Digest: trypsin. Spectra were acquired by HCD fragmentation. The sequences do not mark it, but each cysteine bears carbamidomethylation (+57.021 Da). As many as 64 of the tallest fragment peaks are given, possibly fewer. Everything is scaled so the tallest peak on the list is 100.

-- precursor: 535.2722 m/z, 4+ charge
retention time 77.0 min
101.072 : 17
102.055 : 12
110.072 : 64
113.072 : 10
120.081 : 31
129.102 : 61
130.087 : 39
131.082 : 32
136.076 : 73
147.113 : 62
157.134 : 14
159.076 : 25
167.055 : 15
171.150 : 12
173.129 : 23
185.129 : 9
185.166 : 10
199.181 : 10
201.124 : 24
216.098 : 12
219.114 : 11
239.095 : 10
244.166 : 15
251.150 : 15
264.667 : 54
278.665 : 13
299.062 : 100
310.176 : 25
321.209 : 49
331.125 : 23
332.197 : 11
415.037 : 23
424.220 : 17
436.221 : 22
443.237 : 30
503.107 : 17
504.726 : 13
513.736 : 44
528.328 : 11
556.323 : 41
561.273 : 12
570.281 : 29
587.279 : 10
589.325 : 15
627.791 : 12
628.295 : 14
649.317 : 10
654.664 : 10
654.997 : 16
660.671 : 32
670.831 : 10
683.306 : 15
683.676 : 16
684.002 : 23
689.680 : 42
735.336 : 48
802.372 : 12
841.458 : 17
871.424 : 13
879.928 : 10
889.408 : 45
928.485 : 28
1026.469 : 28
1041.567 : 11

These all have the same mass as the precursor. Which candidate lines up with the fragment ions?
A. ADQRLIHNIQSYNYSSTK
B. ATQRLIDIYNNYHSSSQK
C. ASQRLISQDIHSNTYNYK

C, sequence ASQRLISQDIHSNTYNYK.

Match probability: 99%
Ion assignments:
- 101.072: imm. Q
- 110.072: imm. H
- 129.102: y1-H2O
- 130.087: y1-NH3
- 131.082: a2
- 136.076: imm. Y
- 147.113: y1
- 159.076: b2
- 173.129: internal IS-CO
- 201.124: internal IS
- 216.098: internal SQ
- 251.150: internal IH
- 278.665: b5++
- 310.176: y2
- 331.125: internal SQD
- 424.220: y3
- 443.237: b4
- 504.726: y8-H2O++
- 513.736: y8++
- 528.328: a5
- 556.323: b5
- 561.273: y9-H2O++
- 570.281: y9++
- 587.279: y4
- 627.791: y10++
- 628.295: y10++ M+1
- 660.671: y16+++
- 683.306: y11-NH3++
- 689.680: y17+++
- 735.336: y12++
- 802.372: y6
- 889.408: y7
- 1026.469: y8